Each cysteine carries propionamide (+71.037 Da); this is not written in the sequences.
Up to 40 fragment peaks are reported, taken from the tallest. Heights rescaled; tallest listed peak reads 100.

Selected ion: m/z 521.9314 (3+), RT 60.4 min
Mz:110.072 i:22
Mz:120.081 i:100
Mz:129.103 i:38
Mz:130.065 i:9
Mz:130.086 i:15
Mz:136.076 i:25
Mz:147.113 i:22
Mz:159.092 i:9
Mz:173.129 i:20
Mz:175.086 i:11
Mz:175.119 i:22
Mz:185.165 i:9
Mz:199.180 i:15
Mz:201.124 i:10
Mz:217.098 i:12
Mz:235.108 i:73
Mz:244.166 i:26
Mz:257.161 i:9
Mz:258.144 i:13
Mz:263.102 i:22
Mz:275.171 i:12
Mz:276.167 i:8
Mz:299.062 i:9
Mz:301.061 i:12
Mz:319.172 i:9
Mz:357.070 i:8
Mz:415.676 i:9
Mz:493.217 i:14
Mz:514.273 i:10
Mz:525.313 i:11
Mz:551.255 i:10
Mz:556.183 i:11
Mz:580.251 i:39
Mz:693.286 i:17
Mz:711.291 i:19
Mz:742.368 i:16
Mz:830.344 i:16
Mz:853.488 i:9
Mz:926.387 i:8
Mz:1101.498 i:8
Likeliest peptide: KPIWLSQMSCSGR [secure, 99%]
Modified residues: only the fixed ones
Elemental formula: C67H110N20O19S2
Calculated mass: 1562.7698 Da
Matched intensity: 21%
Bond coverage: 7 of 12
Protein match: CD5 antigen-like (CD5L, O43866)
Location: 199-211
Species: Homo sapiens
Measured neutral mass: 1562.772 Da
Marked peaks:
Mz:110.072 i:22 annotation:none
Mz:120.081 i:100 annotation:none
Mz:129.103 i:38 annotation:none
Mz:130.065 i:9 annotation:none
Mz:130.086 i:15 annotation:none
Mz:136.076 i:25 annotation:none
Mz:147.113 i:22 annotation:none
Mz:159.092 i:9 annotation:Imm-W
Mz:173.129 i:20 annotation:none
Mz:175.086 i:11 annotation:none
Mz:175.119 i:22 annotation:y1
Mz:185.165 i:9 annotation:none
Mz:199.180 i:15 annotation:none
Mz:201.124 i:10 annotation:none
Mz:217.098 i:12 annotation:none
Mz:235.108 i:73 annotation:none
Mz:244.166 i:26 annotation:none
Mz:257.161 i:9 annotation:none
Mz:258.144 i:13 annotation:none
Mz:263.102 i:22 annotation:none
Mz:275.171 i:12 annotation:none
Mz:276.167 i:8 annotation:none
Mz:299.062 i:9 annotation:none
Mz:301.061 i:12 annotation:none
Mz:319.172 i:9 annotation:y3
Mz:357.070 i:8 annotation:none
Mz:415.676 i:9 annotation:none
Mz:493.217 i:14 annotation:y4
Mz:514.273 i:10 annotation:none
Mz:525.313 i:11 annotation:b4
Mz:551.255 i:10 annotation:none
Mz:556.183 i:11 annotation:none
Mz:580.251 i:39 annotation:y5
Mz:693.286 i:17 annotation:y6-H2O
Mz:711.291 i:19 annotation:y6
Mz:742.368 i:16 annotation:none
Mz:830.344 i:16 annotation:none
Mz:853.488 i:9 annotation:b7
Mz:926.387 i:8 annotation:y8
Mz:1101.498 i:8 annotation:none

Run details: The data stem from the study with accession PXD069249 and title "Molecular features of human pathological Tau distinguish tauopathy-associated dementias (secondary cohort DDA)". This one is from Homo sapiens. enzyme=trypsin. Which instrument and fragmentation? Q Exactive HF and HCD.